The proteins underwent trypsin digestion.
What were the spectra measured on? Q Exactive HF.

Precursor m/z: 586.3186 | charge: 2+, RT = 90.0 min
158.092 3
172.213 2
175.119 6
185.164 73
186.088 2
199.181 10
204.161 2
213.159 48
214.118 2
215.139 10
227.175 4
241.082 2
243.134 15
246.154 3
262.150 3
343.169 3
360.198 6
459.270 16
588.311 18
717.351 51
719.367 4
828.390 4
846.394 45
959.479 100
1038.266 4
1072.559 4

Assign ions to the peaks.
175.119 → y_1
246.154 → y_2
360.198 → y_3
459.270 → y_4
588.311 → y_5
717.351 → y_6
846.394 → y_7
959.479 → y_8
1072.559 → y_9
213.159 → b_2
158.092 → y_1-NH3
343.169 → y_3-NH3
828.390 → y_7-H2O
185.164 → a_2
186.088 → int. NA
199.181 → int. IL-CO
214.118 → int. VN
215.139 → int. LE-CO
227.175 → int. IL
243.134 → int. LE

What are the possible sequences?
VILEEEVNAR [near certain, 99%]